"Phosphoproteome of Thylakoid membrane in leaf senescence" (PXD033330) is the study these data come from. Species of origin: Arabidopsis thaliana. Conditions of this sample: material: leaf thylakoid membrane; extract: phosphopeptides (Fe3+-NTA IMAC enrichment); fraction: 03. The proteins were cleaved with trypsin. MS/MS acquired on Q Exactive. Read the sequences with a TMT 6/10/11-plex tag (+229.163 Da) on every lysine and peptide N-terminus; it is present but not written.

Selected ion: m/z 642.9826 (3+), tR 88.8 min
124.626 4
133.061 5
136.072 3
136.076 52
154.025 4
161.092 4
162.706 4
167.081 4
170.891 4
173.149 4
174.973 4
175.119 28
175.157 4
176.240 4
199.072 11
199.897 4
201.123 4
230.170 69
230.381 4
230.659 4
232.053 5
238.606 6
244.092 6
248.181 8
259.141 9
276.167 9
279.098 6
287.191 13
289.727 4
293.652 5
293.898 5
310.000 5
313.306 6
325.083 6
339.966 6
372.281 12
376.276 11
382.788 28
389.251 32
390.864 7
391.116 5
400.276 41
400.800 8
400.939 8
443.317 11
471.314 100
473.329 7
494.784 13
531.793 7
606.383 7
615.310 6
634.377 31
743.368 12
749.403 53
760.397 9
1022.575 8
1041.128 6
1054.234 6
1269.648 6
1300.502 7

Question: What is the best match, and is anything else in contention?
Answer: GLAYDTSDDQQDITR (99%)

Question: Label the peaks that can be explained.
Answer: b3 at 471.314, cleaved tag at 230.170, b5 at 749.403, imm Y at 136.076, b2 at 400.276, y3 at 389.251, b4 at 634.377, y1 at 175.119, b1 at 287.191, y6-17 at 743.368, a2 at 372.281, a3 at 443.317, y6 at 760.397, y2 at 276.167, y2-17 at 259.141, a4 at 606.383, y5-17 at 615.310, int. DQ at 244.092, int. YD at 279.098

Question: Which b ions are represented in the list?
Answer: b1, b2, b3, b4 and b5.

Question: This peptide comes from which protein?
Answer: Ribulose bisphosphate carboxylase/oxygenase activase, chloroplastic (RCA, P10896), residues 73 to 87; it is shared, with other genes numbering 1.

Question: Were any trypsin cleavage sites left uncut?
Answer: None.